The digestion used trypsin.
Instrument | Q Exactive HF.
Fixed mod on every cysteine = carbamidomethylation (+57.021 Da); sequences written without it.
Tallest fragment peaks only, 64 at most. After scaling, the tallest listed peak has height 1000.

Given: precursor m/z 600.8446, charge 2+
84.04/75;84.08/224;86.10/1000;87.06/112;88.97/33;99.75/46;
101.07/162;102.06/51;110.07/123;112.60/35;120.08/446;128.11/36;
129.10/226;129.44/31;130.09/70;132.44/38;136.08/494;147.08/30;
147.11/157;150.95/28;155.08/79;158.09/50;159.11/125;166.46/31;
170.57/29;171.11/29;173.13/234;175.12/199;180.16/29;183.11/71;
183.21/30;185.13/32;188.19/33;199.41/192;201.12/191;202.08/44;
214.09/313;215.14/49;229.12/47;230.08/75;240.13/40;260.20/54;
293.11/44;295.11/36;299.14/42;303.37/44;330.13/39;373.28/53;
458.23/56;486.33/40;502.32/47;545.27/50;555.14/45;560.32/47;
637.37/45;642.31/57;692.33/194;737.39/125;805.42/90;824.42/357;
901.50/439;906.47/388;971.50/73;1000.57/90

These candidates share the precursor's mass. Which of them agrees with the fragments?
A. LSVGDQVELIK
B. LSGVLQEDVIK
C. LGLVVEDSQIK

A, peptide LSVGDQVELIK. b and y ion matches: 7 for A, 4 for B and 3 for C.

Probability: 99%
Labelled peaks: Imm-L/I at 86.10, y8 at 901.50, a2 at 173.13, y1-H2O at 129.10, Imm-K-NH3 at 84.08, b2 at 201.12, Imm-Q at 101.07, y1 at 147.11, y9 at 1000.57, Imm-E-H2O at 84.04, b2-H2O at 183.11, y1-NH3 at 130.09, y2 at 260.20, y3 at 373.28, Imm-E at 102.06, y4 at 502.32
Probable co-eluting peptide: FM[+15.9949]TIFSPEGR, 2+, precursor 600.79. Ions: y1 at 175.12, b2 at 295.11, y4 at 458.23, y5 at 545.27, y6 at 692.33, y7 at 805.42, y8 at 906.47